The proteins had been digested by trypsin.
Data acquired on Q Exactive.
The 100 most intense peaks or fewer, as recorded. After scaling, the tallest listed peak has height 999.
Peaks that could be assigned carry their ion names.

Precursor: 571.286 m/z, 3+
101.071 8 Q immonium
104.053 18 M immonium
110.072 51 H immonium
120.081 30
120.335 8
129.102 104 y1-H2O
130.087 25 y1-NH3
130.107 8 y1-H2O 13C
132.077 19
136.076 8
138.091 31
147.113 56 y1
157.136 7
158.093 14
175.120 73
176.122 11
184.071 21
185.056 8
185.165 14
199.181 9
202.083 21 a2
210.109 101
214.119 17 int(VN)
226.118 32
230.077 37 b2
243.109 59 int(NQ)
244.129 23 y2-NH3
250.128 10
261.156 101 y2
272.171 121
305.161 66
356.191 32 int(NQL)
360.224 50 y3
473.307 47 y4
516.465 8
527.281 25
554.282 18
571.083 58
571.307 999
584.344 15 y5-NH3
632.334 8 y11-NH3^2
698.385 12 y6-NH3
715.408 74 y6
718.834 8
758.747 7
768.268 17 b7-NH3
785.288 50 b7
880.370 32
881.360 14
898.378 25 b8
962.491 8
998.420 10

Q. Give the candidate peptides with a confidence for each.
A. {"NDMAHESLVNQLVNK": "high, 99%"}